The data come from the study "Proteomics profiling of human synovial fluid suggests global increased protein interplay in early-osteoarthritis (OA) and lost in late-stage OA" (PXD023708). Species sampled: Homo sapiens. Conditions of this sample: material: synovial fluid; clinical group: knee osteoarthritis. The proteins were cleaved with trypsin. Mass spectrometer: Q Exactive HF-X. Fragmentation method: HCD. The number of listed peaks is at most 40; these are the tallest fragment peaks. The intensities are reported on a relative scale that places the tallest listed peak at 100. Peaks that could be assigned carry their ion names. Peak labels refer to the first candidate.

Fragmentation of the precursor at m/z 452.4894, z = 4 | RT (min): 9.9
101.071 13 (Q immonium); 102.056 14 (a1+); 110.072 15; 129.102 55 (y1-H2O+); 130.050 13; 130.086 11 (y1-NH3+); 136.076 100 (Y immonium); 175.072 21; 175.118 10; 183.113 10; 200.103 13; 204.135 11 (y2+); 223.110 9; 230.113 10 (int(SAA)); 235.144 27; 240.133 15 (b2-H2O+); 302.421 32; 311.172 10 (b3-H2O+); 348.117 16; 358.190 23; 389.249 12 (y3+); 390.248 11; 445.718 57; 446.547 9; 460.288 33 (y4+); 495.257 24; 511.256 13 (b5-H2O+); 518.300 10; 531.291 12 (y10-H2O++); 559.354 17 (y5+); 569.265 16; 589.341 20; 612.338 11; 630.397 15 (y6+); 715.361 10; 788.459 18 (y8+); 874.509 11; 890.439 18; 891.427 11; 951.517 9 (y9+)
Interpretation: EKAEAQAQYSAAVAK(cam)GK
P(correct): 0.40
Measured neutral mass: 1805.928 Da